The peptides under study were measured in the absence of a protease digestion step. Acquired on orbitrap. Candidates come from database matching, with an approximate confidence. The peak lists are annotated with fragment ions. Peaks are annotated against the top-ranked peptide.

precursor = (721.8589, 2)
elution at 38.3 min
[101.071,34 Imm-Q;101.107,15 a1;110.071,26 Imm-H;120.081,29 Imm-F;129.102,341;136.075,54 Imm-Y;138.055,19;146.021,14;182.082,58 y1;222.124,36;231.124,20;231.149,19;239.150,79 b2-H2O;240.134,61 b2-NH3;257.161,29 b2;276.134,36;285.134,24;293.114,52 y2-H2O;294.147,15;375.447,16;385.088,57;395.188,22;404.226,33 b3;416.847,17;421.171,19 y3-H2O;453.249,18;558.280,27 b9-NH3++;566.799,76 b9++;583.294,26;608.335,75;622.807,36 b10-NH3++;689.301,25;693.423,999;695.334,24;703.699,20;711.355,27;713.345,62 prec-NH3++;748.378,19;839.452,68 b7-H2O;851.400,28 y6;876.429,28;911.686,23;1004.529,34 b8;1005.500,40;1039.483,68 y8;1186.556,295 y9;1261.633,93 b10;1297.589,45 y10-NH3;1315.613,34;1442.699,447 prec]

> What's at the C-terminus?
Y, that is, tyrosine.

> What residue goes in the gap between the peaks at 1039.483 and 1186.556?
Difference 147.073, in line with phenylalanine (F) (residue mass 147.068).

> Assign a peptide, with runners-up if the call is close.
1) KQFSTKHFQEY, 99%

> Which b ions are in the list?
b2, b3, b8, b9 and b10.

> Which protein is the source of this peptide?
Schlafen family member 11 (SLFN11, Q7Z7L1), residues 216 to 226.

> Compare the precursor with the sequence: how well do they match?
The m/z calculates to 721.8568, so the error is +2.9 ppm.